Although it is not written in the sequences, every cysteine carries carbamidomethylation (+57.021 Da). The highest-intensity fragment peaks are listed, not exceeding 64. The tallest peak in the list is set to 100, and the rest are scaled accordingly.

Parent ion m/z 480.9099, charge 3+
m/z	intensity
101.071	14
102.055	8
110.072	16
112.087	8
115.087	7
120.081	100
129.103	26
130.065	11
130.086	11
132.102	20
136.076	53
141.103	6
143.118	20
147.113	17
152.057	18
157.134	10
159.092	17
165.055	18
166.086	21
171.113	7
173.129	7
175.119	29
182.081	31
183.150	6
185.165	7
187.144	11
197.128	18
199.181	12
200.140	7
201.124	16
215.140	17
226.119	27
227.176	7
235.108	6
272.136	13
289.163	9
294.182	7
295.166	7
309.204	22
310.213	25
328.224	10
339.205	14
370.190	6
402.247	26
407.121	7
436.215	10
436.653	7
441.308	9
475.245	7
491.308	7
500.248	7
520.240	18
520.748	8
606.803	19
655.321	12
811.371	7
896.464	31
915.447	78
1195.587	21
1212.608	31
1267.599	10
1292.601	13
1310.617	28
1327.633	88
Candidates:
1) LDNLVAIFDINR + a calcium ion in place of two protons (+37.947 Da) (site open) (unlikely, 25%)
2) TLMEERYGEKGK (unlikely, 20%)
Neutral mass: 1439.708 Da
Matched peaks for the leading candidate:
112.087: imm R-NH3
120.081: imm F
175.119: y1+
201.124: a2+
272.136: y2-NH3+
289.163: y2+
402.247: y3+
606.803: y10++
655.321: y11-H2O++
1195.587: y10-NH3+
1212.608: y10+
1310.617: y11-NH3+
1327.633: y11+

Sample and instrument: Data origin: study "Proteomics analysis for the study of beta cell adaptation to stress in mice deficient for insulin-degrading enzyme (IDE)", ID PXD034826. The specimen is from Mus musculus. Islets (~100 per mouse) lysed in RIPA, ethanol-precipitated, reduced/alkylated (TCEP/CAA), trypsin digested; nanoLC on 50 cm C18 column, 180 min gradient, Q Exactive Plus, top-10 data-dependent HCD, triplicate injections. Digestion was done with trypsin. Multiply charged fragments may be listed at their singly charged m/z, since the data were charge-deconvoluted.